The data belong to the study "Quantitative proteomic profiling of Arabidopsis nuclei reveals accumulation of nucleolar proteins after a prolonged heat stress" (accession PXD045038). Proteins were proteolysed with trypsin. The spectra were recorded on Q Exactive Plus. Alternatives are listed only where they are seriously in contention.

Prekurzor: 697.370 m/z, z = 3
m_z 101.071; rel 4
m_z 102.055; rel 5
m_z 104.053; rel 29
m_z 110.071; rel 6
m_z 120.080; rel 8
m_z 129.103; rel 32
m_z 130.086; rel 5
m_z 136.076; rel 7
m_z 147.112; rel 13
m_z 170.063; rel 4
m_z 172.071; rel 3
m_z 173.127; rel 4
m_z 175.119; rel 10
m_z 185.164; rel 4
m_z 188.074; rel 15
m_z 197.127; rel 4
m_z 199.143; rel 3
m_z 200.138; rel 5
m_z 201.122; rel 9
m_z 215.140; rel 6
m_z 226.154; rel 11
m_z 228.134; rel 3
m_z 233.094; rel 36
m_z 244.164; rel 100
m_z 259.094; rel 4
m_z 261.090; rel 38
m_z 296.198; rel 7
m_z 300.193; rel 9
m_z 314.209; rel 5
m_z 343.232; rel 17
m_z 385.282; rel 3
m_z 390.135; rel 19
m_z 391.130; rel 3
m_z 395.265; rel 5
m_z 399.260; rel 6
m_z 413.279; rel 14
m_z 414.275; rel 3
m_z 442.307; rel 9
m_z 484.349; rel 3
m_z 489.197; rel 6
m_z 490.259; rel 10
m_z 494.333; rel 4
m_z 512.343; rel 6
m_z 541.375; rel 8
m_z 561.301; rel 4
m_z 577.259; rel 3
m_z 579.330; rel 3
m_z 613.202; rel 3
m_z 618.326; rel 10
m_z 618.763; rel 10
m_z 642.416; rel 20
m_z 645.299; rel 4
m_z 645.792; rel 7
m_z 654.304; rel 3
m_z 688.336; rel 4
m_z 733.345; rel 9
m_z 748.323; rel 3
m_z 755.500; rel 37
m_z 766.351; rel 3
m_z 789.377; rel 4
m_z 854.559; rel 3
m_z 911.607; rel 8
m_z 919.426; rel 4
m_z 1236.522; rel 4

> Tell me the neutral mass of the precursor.
2089.088 Da, obtained as 3 × (m/z − 1.00728).

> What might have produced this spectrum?
MEEVKATM(ox)ENGVLTVVVPK
Confidence in the match: firm, 99%

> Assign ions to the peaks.
y2 = 244.164, b2 = 261.090, y7 = 755.500, a2 = 233.094, y1-H2O = 129.103, imm. M = 104.053, y6 = 642.416, b3 = 390.135, y3 = 343.232, y1 = 147.112, y2-H2O = 226.154, b11^2 = 618.763, y4 = 442.307, int(TV) = 201.122, int(TVV) = 300.193, y5 = 541.375, int(VVP) = 296.198, b4 = 489.197, int(LT) = 215.140, int(TVVV) = 399.260, y1-NH3 = 130.086, int(KA) = 200.138, imm. E = 102.055, int(VVVP) = 395.265, int(VLT) = 314.209, int(TV-CO) = 173.127, b6 = 688.336, b11 = 1236.522, int(VP) = 197.127, b7 = 789.377, b14-H2O^2 = 766.351, y8 = 854.559, int(M(ox)EN) = 391.130, int(NG) = 172.071, int(VV) = 199.143

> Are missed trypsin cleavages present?
It contains 1, located after K5.